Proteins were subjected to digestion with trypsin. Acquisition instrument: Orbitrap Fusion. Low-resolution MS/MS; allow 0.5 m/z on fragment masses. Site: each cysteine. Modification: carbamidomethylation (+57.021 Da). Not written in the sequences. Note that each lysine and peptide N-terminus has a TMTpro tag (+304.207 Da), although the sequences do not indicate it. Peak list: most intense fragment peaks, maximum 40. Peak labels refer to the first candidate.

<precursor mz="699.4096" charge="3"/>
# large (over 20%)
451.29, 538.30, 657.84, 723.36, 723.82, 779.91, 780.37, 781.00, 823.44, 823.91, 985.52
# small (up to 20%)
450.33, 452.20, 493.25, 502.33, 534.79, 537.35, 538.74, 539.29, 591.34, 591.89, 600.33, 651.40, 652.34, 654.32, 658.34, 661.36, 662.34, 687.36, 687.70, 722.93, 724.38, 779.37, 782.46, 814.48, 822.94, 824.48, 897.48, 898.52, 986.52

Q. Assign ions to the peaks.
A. 451.29 is y1 +K, 538.30 is y2 +S, 651.40 is y3 +I, 782.46 is y4 +M, 897.48 is y5 +D, 661.36 is b3 +LGW, 985.52 is b7, 493.25 is b7++, 600.33 is b9++ +TL, 657.84 is b10++ +D, 723.36 is b11++ +M, 779.91 is b12++ +I, 823.44 is b13++ +S, 534.79 is b8-H2O++, 591.34 is b9-H2O++, 814.48 is b13-H2O++, 452.20 is y1 isotope, 652.34 is y3 isotope, 662.34 is b3 isotope, 986.52 is b7 isotope

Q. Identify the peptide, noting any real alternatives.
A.
1. LGWPAGVTLDMISK [confident, 99%]

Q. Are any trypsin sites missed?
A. The peptide contains none.

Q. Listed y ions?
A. y1, y2, y3, y4 and y5.